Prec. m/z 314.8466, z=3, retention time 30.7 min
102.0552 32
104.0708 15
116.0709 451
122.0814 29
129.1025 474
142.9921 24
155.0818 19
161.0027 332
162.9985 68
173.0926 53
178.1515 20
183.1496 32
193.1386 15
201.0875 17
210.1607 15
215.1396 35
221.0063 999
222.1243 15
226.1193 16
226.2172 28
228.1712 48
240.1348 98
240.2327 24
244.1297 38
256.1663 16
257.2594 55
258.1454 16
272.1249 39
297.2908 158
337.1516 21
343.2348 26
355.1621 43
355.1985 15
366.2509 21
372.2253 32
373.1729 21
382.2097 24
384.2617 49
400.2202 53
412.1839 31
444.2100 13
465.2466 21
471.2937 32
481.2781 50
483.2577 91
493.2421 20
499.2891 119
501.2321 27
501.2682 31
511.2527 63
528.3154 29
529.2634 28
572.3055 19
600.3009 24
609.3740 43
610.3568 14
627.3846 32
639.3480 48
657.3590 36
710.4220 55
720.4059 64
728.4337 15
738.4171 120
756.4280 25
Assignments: y1 +P 116.0709; y2 +V 215.1396; y3 +K 343.2348; y6 +GQV 627.3846; b4 373.1729; b5 +Q 501.2321; b6 +V 600.3009; y6-NH3 610.3568; b4-H2O 355.1621; a6 572.3055
Top candidate: LSDGQVKVP
Posterior probability: 0.80
Not ruled out: AEKDGVKVP 0.05; TVGVAAVTAGP 0.05

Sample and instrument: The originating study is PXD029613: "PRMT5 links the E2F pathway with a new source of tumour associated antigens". This sample is of Homo sapiens origin. HLA class I complexes immunoprecipitated with W6/32 antibody, eluted with acetic acid, peptides separated on ProSwift RP-1S into two pooled fractions (even/odd), label-free, Orbitrap Fusion Lumos. The sample: strain: HCT116; material: colon cancer cells. The analysis was done without digesting the sample with a protease. Spectrometer: Orbitrap Fusion Lumos.